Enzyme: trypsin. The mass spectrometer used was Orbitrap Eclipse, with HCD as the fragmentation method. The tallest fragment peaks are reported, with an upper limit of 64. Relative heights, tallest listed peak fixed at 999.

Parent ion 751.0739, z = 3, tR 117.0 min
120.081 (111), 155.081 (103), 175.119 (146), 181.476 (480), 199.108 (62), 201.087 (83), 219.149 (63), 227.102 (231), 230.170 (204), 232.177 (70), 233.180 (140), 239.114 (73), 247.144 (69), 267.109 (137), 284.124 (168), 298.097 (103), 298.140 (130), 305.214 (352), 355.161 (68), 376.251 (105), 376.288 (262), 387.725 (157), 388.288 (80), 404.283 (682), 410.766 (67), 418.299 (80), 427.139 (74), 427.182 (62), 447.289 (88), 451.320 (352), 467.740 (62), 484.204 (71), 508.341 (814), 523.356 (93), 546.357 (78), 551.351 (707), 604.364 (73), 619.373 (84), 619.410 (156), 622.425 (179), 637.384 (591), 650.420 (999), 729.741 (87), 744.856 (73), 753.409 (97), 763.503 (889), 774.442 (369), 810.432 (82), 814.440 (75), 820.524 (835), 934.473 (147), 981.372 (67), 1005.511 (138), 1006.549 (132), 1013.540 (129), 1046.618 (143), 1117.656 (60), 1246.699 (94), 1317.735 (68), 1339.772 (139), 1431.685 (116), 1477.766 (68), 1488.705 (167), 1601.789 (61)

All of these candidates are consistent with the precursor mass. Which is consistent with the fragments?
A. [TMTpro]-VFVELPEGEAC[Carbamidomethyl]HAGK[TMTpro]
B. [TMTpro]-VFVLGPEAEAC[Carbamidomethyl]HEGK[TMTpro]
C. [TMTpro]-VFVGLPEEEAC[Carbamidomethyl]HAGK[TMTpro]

Answer: B ([TMTpro]-VFVLGPEAEAC[Carbamidomethyl]HEGK[TMTpro]).

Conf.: 99%
What each peak is: 650.420 b3, 763.503 b4, 820.524 b5, 508.341 y2, 551.351 b2, 404.283 b1, 637.384 y3, 774.442 y4, 305.214 tag ion, 451.320 y1, 376.288 a1, 227.102 internal PE, 622.425 a3, 284.124 internal GPE, 1488.705 y11, 387.725 y4^2+, 934.473 y5, 1046.618 b7, 1005.511 y6, 267.109 internal HE, 298.140 internal PEA, 1431.685 y10, 120.081 imm(F), 155.081 internal GP, 298.097 internal C[Carbamidomethyl]H, 1246.699 b9, 523.356 a2, 619.373 y3-18, 201.087 internal EA, 427.139 internal C[Carbamidomethyl]HE, 239.114 internal HE-28, 744.856 y11^2+, 247.144 internal FV, 355.161 internal GPEA, 1317.735 b10, 1477.766 b11, 219.149 internal FV-28, 199.108 internal PE-28, 427.182 internal PEAE, 467.740 y5^2+, 1601.789 y12, 1117.656 b8